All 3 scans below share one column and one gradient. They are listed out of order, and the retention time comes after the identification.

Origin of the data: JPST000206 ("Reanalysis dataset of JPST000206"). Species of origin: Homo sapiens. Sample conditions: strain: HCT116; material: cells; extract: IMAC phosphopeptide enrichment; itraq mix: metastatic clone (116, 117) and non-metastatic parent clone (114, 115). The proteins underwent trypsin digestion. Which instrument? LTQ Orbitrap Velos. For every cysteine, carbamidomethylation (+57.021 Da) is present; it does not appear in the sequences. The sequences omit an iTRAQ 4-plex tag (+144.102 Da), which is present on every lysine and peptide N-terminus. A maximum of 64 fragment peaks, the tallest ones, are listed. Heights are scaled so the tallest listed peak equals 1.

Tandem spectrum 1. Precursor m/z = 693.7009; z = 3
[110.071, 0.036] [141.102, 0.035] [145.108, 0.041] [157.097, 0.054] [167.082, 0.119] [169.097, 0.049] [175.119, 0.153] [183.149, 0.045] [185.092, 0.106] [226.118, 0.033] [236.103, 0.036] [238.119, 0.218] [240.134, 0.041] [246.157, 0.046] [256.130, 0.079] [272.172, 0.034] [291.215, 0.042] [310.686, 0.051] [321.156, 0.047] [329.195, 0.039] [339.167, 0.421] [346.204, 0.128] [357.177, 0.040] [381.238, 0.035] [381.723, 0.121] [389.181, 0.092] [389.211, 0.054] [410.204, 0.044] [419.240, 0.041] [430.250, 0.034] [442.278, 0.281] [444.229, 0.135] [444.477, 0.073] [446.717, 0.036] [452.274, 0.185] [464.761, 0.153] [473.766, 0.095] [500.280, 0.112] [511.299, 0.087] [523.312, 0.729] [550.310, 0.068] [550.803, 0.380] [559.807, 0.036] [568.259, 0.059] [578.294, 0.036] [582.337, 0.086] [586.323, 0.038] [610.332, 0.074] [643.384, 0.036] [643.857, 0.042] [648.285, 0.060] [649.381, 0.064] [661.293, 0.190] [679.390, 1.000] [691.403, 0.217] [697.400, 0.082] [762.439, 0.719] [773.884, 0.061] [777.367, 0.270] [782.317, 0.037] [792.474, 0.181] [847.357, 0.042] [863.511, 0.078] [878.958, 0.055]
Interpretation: VHAAPAAPSATALPAS[Phospho]PVAR - 0.99
Fragment assignments: 679.390 y7-H3PO4 | 523.312 b4 | 762.439 b7 | 550.803 b11-H2O++ | 442.278 y4 | 777.367 y7 | 238.119 int(APS-H2O) | 691.403 b6 | 452.274 b3 | 792.474 y8-H3PO4 | 175.119 y1 | 464.761 b9-H2O++ | 346.204 b6++ | 381.723 b7++ | 167.082 int(PS-H2O) | 500.280 b10-H2O++ | 185.092 int(PS) | 473.766 b9++ | 511.299 y5-H3PO4 | 582.337 y6-H3PO4 | 256.130 int(APS) | 863.511 y9-H3PO4 | 157.097 int(PS-CO) | 310.686 b5++ | 169.097 int(AP) | 246.157 y2 | 240.134 int(AAP) | 145.108 whole tag | 357.177 int(PSAT) | 586.323 b12-H2O++ | 110.071 Imm-H | 559.807 b11++ | 141.102 int(AP-CO) | 381.238 b2 | 430.250 b8++
Elution time: 55.6 minutes

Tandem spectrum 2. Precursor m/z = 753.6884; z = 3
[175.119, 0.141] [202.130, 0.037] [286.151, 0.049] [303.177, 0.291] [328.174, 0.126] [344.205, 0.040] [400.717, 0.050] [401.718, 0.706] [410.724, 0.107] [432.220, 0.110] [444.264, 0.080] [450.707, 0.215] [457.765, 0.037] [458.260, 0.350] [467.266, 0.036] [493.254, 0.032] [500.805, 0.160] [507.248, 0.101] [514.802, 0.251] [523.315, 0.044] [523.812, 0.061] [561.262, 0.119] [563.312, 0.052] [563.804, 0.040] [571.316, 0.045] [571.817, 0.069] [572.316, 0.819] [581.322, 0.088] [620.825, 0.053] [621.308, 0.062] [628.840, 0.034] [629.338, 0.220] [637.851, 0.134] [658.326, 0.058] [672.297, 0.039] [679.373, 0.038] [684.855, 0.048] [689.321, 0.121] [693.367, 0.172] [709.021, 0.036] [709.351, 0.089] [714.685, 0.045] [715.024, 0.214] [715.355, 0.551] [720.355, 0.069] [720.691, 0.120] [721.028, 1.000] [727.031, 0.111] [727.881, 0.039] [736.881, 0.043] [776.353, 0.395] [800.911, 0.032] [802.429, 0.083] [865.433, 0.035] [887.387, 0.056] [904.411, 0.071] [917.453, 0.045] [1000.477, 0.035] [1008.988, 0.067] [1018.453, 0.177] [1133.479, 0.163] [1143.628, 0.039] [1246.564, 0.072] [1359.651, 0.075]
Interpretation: GGS[Phospho]SKDLLDNQSQEEQR - 0.95
Fragment assignments: 721.028 p-H3PO4+++ | 572.316 b9-H3PO4++ | 401.718 b6-H3PO4++ | 776.353 y6 | 458.260 b7-H3PO4++ | 303.177 y2 | 514.802 b8-H3PO4++ | 629.338 b10-H3PO4++ | 450.707 b6++ | 1018.453 y8 | 693.367 b11-H3PO4++ | 1133.479 y9 | 175.119 y1 | 328.174 b3-H3PO4 | 689.321 y5 | 561.262 y4 | 432.220 y3 | 507.248 b7++ | 802.429 b6-H3PO4 | 1359.651 y11 | 1246.564 y10 | 904.411 y7 | 621.308 b9++ | 887.387 y7-NH3 | 286.151 y2-NH3 | 917.453 y14++ | 736.881 b12-H3PO4++ | 344.205 b5-H3PO4++ | 672.297 y5-NH3 | 1143.628 b9-H3PO4 | 202.130 b1 | 865.433 b14-H3PO4++ | 800.911 b13-H3PO4++
Elution time: 35.7 minutes

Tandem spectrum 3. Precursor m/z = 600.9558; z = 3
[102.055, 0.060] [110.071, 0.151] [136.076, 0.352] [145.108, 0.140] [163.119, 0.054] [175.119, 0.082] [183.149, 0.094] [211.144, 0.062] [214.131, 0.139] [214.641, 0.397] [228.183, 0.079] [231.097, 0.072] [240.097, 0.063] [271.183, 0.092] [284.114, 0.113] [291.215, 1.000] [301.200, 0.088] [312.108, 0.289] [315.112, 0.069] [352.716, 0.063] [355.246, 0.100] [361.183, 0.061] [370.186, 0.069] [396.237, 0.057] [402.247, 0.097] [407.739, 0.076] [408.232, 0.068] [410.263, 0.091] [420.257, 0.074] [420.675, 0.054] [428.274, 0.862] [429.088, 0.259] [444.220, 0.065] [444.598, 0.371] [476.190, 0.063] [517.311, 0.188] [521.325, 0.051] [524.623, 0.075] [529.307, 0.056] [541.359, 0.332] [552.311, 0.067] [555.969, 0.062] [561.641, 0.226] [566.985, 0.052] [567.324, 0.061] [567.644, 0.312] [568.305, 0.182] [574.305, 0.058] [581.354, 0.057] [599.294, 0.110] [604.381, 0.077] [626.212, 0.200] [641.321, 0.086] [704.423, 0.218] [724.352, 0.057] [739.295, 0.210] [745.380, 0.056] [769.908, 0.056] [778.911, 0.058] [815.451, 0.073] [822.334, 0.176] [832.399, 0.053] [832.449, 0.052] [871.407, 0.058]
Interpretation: S[Phospho]PCGLTEQYLHK - 0.99
Fragment assignments: 291.215 y1 | 428.274 y2 | 214.641 y2++ | 136.076 Imm-Y | 541.359 y3 | 312.108 b1 | 704.423 y4 | 739.295 b5 | 626.212 b4 | 568.305 p-H3PO4+++ | 822.334 b6-H2O | 110.071 Imm-H | 145.108 whole tag | 284.114 a1 | 271.183 y3++ | 410.263 y2-H2O | 641.321 b5-H3PO4 | 815.451 y5-NH3 | 231.097 int(TE) | 315.112 int(PCG) | 408.232 y5-NH3++ | 352.716 y4++ | 102.055 Imm-E | 871.407 b7-H3PO4 | 745.380 y11++
Elution time: 75.0 minutes